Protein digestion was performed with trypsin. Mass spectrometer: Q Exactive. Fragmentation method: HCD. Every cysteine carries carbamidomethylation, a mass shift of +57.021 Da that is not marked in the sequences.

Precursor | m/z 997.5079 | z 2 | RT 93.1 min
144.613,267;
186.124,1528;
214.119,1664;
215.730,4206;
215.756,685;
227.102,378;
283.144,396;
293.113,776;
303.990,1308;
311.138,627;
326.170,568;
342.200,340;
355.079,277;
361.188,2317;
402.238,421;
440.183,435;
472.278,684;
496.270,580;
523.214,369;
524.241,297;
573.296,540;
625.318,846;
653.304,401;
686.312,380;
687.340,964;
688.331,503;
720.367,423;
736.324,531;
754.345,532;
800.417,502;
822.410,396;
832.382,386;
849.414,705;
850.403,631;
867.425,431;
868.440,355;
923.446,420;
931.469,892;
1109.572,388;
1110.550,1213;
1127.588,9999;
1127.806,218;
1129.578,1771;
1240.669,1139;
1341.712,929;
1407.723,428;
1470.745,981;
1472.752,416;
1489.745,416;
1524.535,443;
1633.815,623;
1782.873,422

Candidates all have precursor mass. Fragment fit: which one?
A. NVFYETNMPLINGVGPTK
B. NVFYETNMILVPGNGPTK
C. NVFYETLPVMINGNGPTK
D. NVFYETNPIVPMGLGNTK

Option C, NVFYETLPVMINGNGPTK.

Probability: 99%
Ion assignments: {"a2": 186.124, "b2": 214.119, "int(FY-CO)": 283.144, "int(YE)": 293.113, "int(FY)": 311.138, "b3": 361.188, "y4": 402.238, "int(FYE)": 440.183, "b4": 524.241, "y6": 573.296, "b5": 653.304, "y7": 687.340, "b6-H2O": 736.324, "b6": 754.345, "y8": 800.417, "b7-H2O": 849.414, "b7-NH3": 850.403, "b7": 867.425, "y9": 931.469, "y11-H2O": 1109.572, "y11-NH3": 1110.550, "y11": 1127.588, "y12": 1240.669, "y13": 1341.712, "y14": 1470.745, "y15": 1633.815}